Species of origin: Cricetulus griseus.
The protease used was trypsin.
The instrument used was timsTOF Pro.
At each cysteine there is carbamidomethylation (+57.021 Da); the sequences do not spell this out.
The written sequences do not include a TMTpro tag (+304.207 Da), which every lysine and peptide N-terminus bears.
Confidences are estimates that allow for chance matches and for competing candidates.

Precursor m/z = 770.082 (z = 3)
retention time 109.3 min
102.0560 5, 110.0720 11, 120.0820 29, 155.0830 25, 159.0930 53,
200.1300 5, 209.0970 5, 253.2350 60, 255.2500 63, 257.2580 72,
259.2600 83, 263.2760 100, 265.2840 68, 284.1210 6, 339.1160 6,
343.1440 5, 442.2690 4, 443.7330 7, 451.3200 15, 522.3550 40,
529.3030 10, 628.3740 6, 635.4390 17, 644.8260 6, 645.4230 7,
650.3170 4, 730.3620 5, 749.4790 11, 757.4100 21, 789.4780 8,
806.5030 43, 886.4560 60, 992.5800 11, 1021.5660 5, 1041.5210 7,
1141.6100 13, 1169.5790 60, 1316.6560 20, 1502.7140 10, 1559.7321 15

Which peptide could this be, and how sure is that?
HSVEEPGEFWGNIAK - almost certain, 99%

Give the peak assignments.
102.0560 = immonium E; 110.0720 = immonium H; 120.0820 = immonium F; 159.0930 = immonium W; 284.1210 = int(EPG); 442.2690 = b1; 443.7330 = b5^2+; 451.3200 = y1; 522.3550 = y2; 529.3030 = b2; 628.3740 = b3; 635.4390 = y3; 749.4790 = y4; 757.4100 = b4; 789.4780 = y5-17; 806.5030 = y5; 886.4560 = b5; 992.5800 = y6; 1169.5790 = b8; 1316.6560 = b9; 1502.7140 = b10; 1559.7321 = b11

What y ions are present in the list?
y1, y2, y3, y4, y5 and y6.